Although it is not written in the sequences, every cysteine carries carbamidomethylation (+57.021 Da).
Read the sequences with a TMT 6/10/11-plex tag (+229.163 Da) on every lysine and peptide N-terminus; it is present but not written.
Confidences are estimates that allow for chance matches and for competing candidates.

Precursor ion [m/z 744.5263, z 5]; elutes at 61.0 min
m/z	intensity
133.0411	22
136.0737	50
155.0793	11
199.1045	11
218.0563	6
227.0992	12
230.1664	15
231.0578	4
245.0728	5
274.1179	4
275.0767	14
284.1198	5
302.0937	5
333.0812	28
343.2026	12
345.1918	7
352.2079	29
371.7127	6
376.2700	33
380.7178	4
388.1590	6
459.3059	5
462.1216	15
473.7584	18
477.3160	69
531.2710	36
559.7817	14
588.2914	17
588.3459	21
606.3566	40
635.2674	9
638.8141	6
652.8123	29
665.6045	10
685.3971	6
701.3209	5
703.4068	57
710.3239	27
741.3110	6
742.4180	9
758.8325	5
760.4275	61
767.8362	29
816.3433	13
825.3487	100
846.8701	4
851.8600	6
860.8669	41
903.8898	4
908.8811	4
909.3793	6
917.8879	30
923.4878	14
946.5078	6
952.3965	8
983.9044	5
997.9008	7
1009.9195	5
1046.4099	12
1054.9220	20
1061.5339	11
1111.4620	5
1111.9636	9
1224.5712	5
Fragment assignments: y1 +K (376.2700), y2 +T (477.3160), y3 +E (606.3566), y4 +P (703.4068), y4++ (352.2079), y5 +G (760.4275), y5++ (380.7178), y6 +Y (923.4878), y9 +GDE (1224.5712), b1 +D (345.1918), b4 +KED (946.5078), b4++ (473.7584), b5 +D (1061.5339), b5++ (531.2710), b6++ +G (559.7817), b7++ +G (588.2914), b8++ +E (652.8123), b9++ +D (710.3239), b10++ +D (767.8362), b11++ +D (825.3487), b12++ +A (860.8669), b13++ +N (917.8879), b14++ +C (997.9008), b15++ +N (1054.9220), b16++ +L (1111.4620), y2-H2O (459.3059), y3-H2O (588.3459), y4-H2O (685.3971), y4-H2O++ (343.2026), y5-H2O (742.4180), y5-H2O++ (371.7127), b9-H2O++ (701.3209), b10-H2O++ (758.8325), b11-H2O++ (816.3433), b12-H2O++ (851.8600), b13-H2O++ (908.8811), b13-NH3++ (909.3793), b15-NH3++ (1046.4099), int. GP (155.0793), int. PE-CO (199.1045), int. CG (218.0563), int. PE (227.0992), int. DD (231.0578), int. ED (245.0728), int. IC (274.1179), int. NC (275.0767), int. GPE (284.1198), int. GED (302.0937), int. CGD (333.0812), int. CNL (388.1590), int. CGDE (462.1216), immonium C(cam) (133.0411), immonium Y (136.0737), intact tag (230.1664), b16++ M+1 (1111.9636)
Peptide: DKEDDGGEDDDANCNLICGDEYGPETK, 0.99
PTMs: only the fixed ones
Chemical formula: C143[13C]12H239N36[15N]3O62S2
Calculated monoisotopic mass: 3717.6503 Da
Explained intensity: 95%
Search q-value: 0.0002
Organism: Mus musculus
Measured neutral mass: 3717.595 Da

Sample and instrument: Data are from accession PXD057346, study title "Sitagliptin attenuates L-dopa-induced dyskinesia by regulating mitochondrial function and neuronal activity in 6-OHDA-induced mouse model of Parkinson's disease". Sample: Mus musculus. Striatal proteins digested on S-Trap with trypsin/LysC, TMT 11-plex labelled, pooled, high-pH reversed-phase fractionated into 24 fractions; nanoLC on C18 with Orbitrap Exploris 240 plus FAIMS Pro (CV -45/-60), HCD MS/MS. Conditions of this sample: run type: fraction series; material: striatum; mixed conditions: vehicle + L-dopa and sitagliptin + L-dopa; fraction: fraction 11. Digestion enzyme: trypsin. Mass spectrometer Orbitrap Exploris 240, fragmentation HCD.